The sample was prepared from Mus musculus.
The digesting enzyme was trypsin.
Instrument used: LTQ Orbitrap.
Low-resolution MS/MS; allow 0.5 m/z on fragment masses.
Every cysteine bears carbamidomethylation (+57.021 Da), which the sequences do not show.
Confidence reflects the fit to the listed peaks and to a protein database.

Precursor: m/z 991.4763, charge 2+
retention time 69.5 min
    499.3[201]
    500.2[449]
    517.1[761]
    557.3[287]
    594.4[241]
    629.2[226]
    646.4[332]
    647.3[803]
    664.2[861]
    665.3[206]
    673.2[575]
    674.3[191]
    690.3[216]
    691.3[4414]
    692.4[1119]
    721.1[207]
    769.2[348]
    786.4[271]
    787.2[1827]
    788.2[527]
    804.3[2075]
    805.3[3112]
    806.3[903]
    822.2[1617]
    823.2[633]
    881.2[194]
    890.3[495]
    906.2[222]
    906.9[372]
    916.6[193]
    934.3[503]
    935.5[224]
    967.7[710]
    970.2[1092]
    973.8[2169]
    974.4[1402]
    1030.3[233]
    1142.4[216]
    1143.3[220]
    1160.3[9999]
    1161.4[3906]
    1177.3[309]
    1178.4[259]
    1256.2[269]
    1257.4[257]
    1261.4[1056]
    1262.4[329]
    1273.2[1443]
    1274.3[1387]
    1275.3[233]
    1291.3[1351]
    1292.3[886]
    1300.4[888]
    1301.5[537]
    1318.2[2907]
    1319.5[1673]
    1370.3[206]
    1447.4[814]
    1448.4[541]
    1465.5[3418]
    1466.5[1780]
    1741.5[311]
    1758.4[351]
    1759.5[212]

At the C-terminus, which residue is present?
K, that is, lysine.

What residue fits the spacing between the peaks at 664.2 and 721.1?
The distance between the peaks is 56.9, which fits the residue mass of glycine (G), 57.0.

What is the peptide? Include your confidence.
MASNIFGTPEENPPSWAK(+6) (prob. 0.99)

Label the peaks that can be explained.
- b5-NH3+, 500.2
- b5+, 517.1
- b6-NH3+, 647.3
- b6+, 664.2
- b6+ isotope, 665.3
- y6-H2O+, 673.2
- y6+, 691.3
- y6+ isotope, 692.4
- b7+, 721.1
- y7-H2O+, 787.2
- b8-H2O+, 804.3
- y7+, 805.3
- y7+ isotope, 806.3
- b8+, 822.2
- b8+ isotope, 823.2
- y16++, 890.3
- y8+, 934.3
- b10-H2O+, 1030.3
- y10-H2O+, 1142.4
- y10-NH3+, 1143.3
- y10+, 1160.3
- y10+ isotope, 1161.4
- b11+, 1177.3
- b11+ isotope, 1178.4
- y11+, 1261.4
- y11+ isotope, 1262.4
- b12-H2O+, 1273.2
- b12+, 1291.3
- b12+ isotope, 1292.3
- y12-H2O+, 1300.4
- y12+, 1318.2
- b13-H2O+, 1370.3
- y13-H2O+, 1447.4
- y13+, 1465.5
- y13+ isotope, 1466.5
- b16-NH3+, 1741.5
- b16+, 1758.4
- b16+ isotope, 1759.5

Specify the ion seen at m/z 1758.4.
You are looking at b16+ at m/z 1758.4, which corresponds to the first 16 residues (MASNIFGTPEENPPSW), charge 1+.

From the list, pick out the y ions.
y6, y7, y8, y10, y11, y12, y13 and y16.

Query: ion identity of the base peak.
Ion: y10+. m/z: 1160.3. Corresponds to the last 10 residues (PEENPPSWAK), charge 1+.